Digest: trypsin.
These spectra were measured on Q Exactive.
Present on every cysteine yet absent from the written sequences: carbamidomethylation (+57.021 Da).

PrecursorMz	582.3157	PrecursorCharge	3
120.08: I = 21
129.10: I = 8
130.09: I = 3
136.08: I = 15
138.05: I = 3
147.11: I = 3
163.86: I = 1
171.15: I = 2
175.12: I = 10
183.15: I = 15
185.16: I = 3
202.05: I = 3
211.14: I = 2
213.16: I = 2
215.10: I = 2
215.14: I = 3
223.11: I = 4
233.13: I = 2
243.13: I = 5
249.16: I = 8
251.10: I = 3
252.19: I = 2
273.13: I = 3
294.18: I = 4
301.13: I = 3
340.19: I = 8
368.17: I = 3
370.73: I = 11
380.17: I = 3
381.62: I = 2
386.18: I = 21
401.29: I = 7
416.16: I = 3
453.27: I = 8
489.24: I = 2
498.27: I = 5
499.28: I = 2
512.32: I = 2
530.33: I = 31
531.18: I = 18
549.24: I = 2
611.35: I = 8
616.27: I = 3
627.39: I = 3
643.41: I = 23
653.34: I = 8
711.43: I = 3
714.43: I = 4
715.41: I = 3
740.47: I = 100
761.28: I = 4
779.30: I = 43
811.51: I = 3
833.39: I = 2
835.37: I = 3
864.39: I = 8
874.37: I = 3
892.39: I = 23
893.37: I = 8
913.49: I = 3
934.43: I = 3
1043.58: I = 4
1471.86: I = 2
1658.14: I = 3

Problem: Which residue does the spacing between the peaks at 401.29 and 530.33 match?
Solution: The residue matching the gap of 129.04 is glutamate (E), residue mass 129.04.

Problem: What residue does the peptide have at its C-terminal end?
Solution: Arginine (R)

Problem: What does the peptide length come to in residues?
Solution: Number of residues: 14.

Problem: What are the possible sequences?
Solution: TFHYDDIIPIEILR 99%

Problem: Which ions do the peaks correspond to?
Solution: 120.08 -> Imm-F; 136.08 -> Imm-Y; 175.12 -> y1; 183.15 -> IP-CO internal; 211.14 -> IP internal; 215.14 -> IE-CO internal; 243.13 -> IE internal; 273.13 -> HY-CO internal; 301.13 -> HY internal; 340.19 -> PIE internal; 368.17 -> b3-H2O; 370.73 -> y6 2+; 386.18 -> b3; 401.29 -> y3; 416.16 -> HYD internal; 453.27 -> IPIE internal; 530.33 -> y4; 531.18 -> HYDD internal; 549.24 -> b4; 643.41 -> y5; 740.47 -> y6; 779.30 -> b6; 864.39 -> a7; 874.37 -> b7-H2O; 892.39 -> b7

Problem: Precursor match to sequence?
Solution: With a calculated m/z of 582.3138, the error comes to +3.3 ppm.

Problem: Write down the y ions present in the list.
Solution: y1, y3, y4, y5 and y6.

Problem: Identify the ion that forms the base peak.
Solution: m/z 740.47 is assigned as y6, that is, the last 6 residues (PIEILR), charge 1+.

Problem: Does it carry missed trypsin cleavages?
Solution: No missed cleavages.